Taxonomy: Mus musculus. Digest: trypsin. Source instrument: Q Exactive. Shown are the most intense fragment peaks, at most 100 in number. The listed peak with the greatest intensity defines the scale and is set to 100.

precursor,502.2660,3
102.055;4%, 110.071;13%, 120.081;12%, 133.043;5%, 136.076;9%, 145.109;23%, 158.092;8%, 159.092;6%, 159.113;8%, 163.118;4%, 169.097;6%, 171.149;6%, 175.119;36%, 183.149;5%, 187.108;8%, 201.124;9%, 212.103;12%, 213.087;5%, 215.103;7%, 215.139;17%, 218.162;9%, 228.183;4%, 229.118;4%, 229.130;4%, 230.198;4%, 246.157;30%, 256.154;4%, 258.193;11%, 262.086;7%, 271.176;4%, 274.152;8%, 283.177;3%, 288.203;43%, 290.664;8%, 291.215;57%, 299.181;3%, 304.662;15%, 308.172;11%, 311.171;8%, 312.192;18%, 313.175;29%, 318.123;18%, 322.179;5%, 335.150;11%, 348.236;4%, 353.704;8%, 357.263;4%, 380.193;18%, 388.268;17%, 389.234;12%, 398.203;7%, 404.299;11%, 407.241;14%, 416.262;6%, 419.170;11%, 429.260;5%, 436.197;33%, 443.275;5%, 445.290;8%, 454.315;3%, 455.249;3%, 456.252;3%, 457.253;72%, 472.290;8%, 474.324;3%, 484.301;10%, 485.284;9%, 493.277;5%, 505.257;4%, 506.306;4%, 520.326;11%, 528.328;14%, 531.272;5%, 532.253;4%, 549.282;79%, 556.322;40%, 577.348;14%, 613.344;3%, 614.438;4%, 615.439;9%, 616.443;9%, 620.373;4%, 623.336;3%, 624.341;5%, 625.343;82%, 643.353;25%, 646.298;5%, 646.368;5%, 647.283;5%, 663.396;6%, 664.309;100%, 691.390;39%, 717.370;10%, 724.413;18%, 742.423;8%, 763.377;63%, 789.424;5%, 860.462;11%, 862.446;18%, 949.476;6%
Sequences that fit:
* [iTRAQ4plex]-TPNVSVVDLTC[Carbamidomethyl]R (99%)
Modified residues: an iTRAQ 4-plex tag on the N-terminus and carbamidomethylation on C11
Chemical formula: C60[13C]3H109N18[15N]O21S
Monoisotopic mass: 1503.7837 Da
Error: -5.0 ppm
Bonds covered: 10 of 11
Peak annotations: 133.043 is immonium C(cam), 145.109 is whole tag, 158.092 is y1-NH3, 159.113 is int VS-CO, 169.097 is int VS-H2O, 175.119 is y1, 187.108 is int VS, 201.124 is int DL-CO, 212.103 is int PN, 215.103 is int VD, 215.139 is int LT, 218.162 is a1, 229.118 is int DL, 246.157 is b1, 262.086 is int TC[Carbamidomethyl], 311.171 is int PNV, 318.123 is y2-NH3, 335.150 is y2, 398.203 is int PNVS, 419.170 is y3-NH3, 429.260 is a3, 436.197 is y3, 457.253 is b3, 528.328 is a4, 531.272 is y4-H2O, 532.253 is y4-NH3, 549.282 is y4, 556.322 is b4, 625.343 is b5-H2O, 643.353 is b5, 646.298 is y5-H2O, 647.283 is y5-NH3, 664.309 is y5, 724.413 is b6-H2O, 742.423 is b6, 763.377 is y6, 862.446 is y7, 949.476 is y8